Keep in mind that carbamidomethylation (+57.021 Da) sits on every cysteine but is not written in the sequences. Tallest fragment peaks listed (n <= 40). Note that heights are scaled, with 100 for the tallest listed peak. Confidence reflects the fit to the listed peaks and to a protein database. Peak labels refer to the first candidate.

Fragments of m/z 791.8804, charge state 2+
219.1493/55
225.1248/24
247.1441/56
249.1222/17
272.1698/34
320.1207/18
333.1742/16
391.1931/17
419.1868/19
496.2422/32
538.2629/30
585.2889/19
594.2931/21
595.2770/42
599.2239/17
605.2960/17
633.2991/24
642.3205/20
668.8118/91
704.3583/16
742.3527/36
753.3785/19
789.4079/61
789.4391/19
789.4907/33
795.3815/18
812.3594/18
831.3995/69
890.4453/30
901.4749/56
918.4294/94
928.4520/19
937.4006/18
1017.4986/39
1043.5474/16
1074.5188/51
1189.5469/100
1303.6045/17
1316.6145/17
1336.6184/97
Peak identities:
  333.1742 y3
  496.2422 y4
  633.2991 y5
  831.3995 y7
  918.4294 y8
  1017.4986 y9
  1074.5188 y10
  1189.5469 y11
  595.2770 y11 2+
  1336.6184 y12
  668.8118 y12 2+
  742.3527 y13 2+
  247.1441 b2
  219.1493 a2
Top candidate: VFFN[+0.9840]GVSPTHYEGK
Conf.: 0.99
Chemical formula: C74H103N17O22 | Calculated mass: 1581.7464 Da | Bonds covered: 10 of 13 | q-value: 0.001 | Observed mass: 1581.746 Da

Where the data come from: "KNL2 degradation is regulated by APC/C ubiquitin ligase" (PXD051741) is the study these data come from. Sample from Arabidopsis thaliana. The study asks how the kinetochore protein KNL2 is degraded in Arabidopsis and tests the role of the APC/C ubiquitin ligase. Tagged KNL2 was affinity-purified from Arabidopsis suspension cells, and the co-purified proteins were identified by gel-based LC-MS/MS to find interaction partners, including ubiquitin-pathway proteins. The sample: extract: IgG bead affinity purification, in-gel tryptic digest. Digestion protease: trypsin. Acquired on maXis.